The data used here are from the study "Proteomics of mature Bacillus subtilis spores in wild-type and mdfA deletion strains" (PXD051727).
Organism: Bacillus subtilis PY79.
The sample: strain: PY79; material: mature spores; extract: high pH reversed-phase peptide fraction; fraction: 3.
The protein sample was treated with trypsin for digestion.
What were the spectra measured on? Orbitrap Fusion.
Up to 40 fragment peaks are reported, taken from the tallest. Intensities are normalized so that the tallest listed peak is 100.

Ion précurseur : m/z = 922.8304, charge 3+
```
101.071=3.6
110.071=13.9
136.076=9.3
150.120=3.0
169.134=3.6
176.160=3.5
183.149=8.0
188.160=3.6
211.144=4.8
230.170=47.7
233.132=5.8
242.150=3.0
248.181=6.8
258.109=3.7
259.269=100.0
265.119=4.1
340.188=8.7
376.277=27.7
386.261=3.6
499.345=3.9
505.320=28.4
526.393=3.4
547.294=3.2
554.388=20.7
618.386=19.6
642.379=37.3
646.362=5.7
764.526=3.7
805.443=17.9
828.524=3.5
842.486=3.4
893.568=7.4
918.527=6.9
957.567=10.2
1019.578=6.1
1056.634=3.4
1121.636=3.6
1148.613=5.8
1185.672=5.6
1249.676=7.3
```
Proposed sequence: M[Oxidation]IK[TMT6plex]PIEYEQLQETLYHEK[TMT6plex], 99%
Mods: oxidation on M1, a TMT 6/10/11-plex tag on K3 and a TMT 6/10/11-plex tag on K18; Chemical formula: C120[13C]8H202N26[15N]2O37S; Theoretical neutral mass: 2765.4715 Da; Matched intensity: 68%; Species: Bacillus subtilis; Neutral mass: 2765.469 Da; Stretches of unproven order: M1-K3, P4-I5, Y7-E8, Q9-Q11
Interpreted peaks:
  230.170 tag ion
  642.379 y3
  505.320 y2
  376.277 y1
  554.388 b3-CH4SO
  618.386 b3
  805.443 y4
  110.071 immonium H
  957.567 b6
  136.076 immonium Y
  340.188 PIE internal
  183.149 PI-CO internal
  893.568 b6-CH4SO
  1249.676 b8
  918.527 y5
  1019.578 y6
  233.132 a2
  1148.613 y7
  1185.672 b8-CH4SO
  211.144 PI internal
  764.526 b5-CH4SO
  258.109 EQ internal
  101.071 immonium Q
  828.524 b5
  1056.634 b7-CH4SO
  242.150 QL internal